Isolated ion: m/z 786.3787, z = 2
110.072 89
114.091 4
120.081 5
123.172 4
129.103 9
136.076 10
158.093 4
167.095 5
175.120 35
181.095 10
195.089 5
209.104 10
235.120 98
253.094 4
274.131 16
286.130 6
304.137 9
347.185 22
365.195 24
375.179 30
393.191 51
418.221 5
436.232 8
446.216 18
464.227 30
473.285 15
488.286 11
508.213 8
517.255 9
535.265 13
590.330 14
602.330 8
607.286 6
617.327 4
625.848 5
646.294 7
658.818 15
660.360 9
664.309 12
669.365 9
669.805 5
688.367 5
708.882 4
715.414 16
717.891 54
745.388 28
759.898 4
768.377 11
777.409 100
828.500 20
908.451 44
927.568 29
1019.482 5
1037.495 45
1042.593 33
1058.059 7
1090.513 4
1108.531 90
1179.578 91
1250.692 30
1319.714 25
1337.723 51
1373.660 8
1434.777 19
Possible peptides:
1) [Acetyl]-VGGHAAEYGAEALER - 0.85
Modifications: acetylation on the N-terminus
Elemental formula: C67H102N20O24
Calculated monoisotopic mass: 1570.7376 Da
Error: +3.3 ppm
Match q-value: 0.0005
From protein: Hemoglobin subunit alpha (HBA, P01966)
Residues: 18-32
Protein's organism: Bos taurus
Fragment matches:
- y1, 175.12
- y4, 488.29
- y5, 617.33
- y6, 688.37
- y7, 745.39
- y8, 908.45
- y9, 1037.50
- y10, 1108.53
- y11, 1179.58
- y12^2, 658.82
- y13, 1373.66
- b4, 393.19
- b5, 464.23
- b6, 535.27
- b7, 664.31
- y1-NH3, 158.09
- y9-H2O, 1019.48
- y10-H2O, 1090.51
- b2-H2O, 181.10
- b4-H2O, 375.18
- b5-H2O, 446.22
- b6-H2O, 517.26
- b7-H2O, 646.29
- a1, 114.09
- a4, 365.20
- a5, 436.23
- internal-GH-CO, 167.10
- internal-GH, 195.09
- internal-HA, 209.10
- imm(H), 110.07
- imm(Y), 136.08

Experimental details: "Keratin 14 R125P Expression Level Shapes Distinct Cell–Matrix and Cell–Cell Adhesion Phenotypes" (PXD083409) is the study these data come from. The sample material stems from Homo sapiens. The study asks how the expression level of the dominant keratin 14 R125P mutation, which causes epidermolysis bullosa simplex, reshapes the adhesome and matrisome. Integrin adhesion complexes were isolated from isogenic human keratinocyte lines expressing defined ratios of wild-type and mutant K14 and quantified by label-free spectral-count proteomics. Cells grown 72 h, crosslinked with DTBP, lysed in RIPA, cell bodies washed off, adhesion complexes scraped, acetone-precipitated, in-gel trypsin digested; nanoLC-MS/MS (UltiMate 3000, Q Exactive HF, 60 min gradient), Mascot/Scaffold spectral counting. Recorded for this sample: material: integrin adhesion complexes from keratinocytes; time: 72 h culture; extract: DTBP-crosslinked integrin adhesion complex isolation, in-gel trypsin digestion. The protein sample was treated with trypsin for digestion. Mass spectrometer used: Q Exactive HF.